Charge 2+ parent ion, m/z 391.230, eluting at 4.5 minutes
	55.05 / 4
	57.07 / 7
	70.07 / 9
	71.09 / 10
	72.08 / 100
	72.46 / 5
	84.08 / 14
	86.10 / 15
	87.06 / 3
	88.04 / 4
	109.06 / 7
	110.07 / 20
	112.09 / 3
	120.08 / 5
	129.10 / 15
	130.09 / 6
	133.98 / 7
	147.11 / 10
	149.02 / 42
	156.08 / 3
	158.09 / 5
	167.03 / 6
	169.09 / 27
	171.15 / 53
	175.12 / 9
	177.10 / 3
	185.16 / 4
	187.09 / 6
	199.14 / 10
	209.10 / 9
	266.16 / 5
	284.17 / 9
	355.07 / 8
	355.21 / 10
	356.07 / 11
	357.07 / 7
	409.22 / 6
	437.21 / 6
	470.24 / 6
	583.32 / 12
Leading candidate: VVIDAHK, probability 99%
Molecular formula: C35H60N10O10; Bond coverage: 5 of 6; Observed mass: 780.445 Da; Order not fixed by the main ion series: none
Fragment annotation: 72.08 = V immonium, 84.08 = K-17 immonium, 86.10 = L/I immonium, 88.04 = D immonium, 110.07 = H immonium, 129.10 = y1-18, 130.09 = y1-17, 147.11 = y1, 171.15 = a2, 199.14 = b2, 209.10 = internal AH, 266.16 = y2-18, 284.17 = y2, 355.21 = y3, 437.21 = internal IDAH, 470.24 = y4, 583.32 = y5

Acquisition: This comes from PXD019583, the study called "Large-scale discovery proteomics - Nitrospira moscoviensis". Sample source (organism): Nitrospira moscoviensis. The sample: run type: fraction series; strain: M-1; genome: NZ_CP011801.1; material: cells; medium: NOB mineral salts medium with nitrite; setting: membrane bioreactor, steady state; extract: soluble protein fraction, high pH reversed-phase fractionated; fraction: high pH fraction 2. The proteins were cleaved with trypsin. The mass spectrometer was Q Exactive.